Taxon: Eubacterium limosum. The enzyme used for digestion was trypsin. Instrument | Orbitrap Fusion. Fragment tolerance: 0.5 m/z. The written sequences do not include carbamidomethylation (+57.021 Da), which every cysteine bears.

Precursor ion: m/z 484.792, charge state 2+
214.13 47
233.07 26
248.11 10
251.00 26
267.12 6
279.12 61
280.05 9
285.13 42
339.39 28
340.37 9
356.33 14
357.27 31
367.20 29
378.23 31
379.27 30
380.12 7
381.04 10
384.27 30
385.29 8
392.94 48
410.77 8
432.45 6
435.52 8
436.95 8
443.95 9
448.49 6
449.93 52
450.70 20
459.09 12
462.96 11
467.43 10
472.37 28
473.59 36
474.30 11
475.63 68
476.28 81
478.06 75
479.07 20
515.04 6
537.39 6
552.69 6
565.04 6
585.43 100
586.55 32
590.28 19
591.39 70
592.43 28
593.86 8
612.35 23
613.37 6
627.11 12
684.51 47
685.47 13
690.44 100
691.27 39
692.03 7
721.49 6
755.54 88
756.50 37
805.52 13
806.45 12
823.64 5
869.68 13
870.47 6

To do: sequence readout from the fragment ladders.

The precursor ion (m/z 484.792, charge 2+) has a neutral mass of 967.569 Da.

y series | from C-terminus | start H2O + H+ (19.018):
y? 357.27: +338.25 = a gap, left open
y? 472.37: +115.10 = D
y? 585.43: +113.06 = L/I
y? 684.51: +99.08 = V
y? 755.54: +71.03 = A
y? 869.68: +114.14 = N
Gap between the last y ion and the whole peptide (MH+): 98.90 = V

Beginning at a proton (1.007), read the b ions from the N-terminus:
b2 214.13: +213.12 = possibly G + R, or N + V
b3 285.13: +71.00 = A
b4 384.27: +99.14 = V
b6 612.35: +228.08 = possibly D + L/I, or E + V, or M + P, or N + N
Subtract the last b ion from the whole peptide (MH+, less water): 338.22 = a gap, left open

So far the sequence reads VNAVLD<338.25>, with masses in place of the unread parts. Read L as L or I.

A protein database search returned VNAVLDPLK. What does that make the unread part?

338.25 = PLK (calculated 338.232)
The peptide's calculated mass is 967.570 Da.

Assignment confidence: 99%
Peak annotations: 214.13 [b_2]; 267.12 [b_3-H2O]; 285.13 [b_3]; 339.39 [y_3-H2O]; 357.27 [y_3]; 367.20 [b_4-NH3]; 378.23 [y_7^2]; 384.27 [b_4]; 385.29 [b_4 iso1]; 435.52 [y_8^2]; 472.37 [y_4]; 475.63 [parent-H2O^2]; 585.43 [y_5]; 586.55 [y_5 iso1]; 612.35 [b_6]; 613.37 [b_6 iso1]; 684.51 [y_6]; 685.47 [y_6 iso1]; 755.54 [y_7]; 756.50 [y_7 iso1]; 805.52 [b_8-NH3]; 869.68 [y_8]